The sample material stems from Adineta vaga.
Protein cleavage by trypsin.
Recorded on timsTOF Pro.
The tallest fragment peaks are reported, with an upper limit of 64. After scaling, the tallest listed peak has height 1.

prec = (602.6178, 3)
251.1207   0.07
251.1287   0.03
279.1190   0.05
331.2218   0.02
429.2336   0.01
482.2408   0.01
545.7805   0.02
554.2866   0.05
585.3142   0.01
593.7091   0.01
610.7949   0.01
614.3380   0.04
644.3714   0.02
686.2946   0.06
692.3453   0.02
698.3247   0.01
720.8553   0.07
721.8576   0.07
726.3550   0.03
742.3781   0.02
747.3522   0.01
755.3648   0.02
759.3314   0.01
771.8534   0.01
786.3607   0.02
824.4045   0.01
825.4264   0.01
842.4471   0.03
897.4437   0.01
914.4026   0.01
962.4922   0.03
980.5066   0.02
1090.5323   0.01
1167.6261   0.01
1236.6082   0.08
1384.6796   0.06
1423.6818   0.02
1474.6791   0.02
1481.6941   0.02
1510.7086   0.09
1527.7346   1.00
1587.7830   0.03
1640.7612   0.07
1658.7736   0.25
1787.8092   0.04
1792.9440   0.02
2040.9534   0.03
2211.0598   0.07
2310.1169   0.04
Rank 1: FMSGFEQHVEAPDRR
Probability correct: 99%
Modified residues: none
Calculated mass: 1804.8315 Da
Backbone bonds with an ion: 9 of 14
Marked peaks:
251.1207   0.07 = a2+
251.1287   0.03 = unknown
279.1190   0.05 = b2+
331.2218   0.02 = y2+
429.2336   0.01 = unknown
482.2408   0.01 = unknown
545.7805   0.02 = y9-NH3++
554.2866   0.05 = y9++
585.3142   0.01 = unknown
593.7091   0.01 = unknown
610.7949   0.01 = unknown
614.3380   0.04 = y5+
644.3714   0.02 = unknown
686.2946   0.06 = unknown
692.3453   0.02 = y11++
698.3247   0.01 = unknown
720.8553   0.07 = y12++
721.8576   0.07 = unknown
726.3550   0.03 = y6-NH3+
742.3781   0.02 = unknown
747.3522   0.01 = unknown
755.3648   0.02 = y13-H2O++
759.3314   0.01 = unknown
771.8534   0.01 = unknown
786.3607   0.02 = unknown
824.4045   0.01 = unknown
825.4264   0.01 = y7-NH3+
842.4471   0.03 = y7+
897.4437   0.01 = unknown
914.4026   0.01 = unknown
962.4922   0.03 = y8-NH3+
980.5066   0.02 = unknown
1090.5323   0.01 = y9-NH3+
1167.6261   0.01 = unknown
1236.6082   0.08 = y10+
1384.6796   0.06 = unknown
1423.6818   0.02 = y12-NH3+
1474.6791   0.02 = unknown
1481.6941   0.02 = unknown
1510.7086   0.09 = y13-NH3+
1527.7346   1.00 = y13+
1587.7830   0.03 = unknown
1640.7612   0.07 = y14-H2O+
1658.7736   0.25 = y14+
1787.8092   0.04 = unknown
1792.9440   0.02 = unknown
2040.9534   0.03 = unknown
2211.0598   0.07 = unknown
2310.1169   0.04 = unknown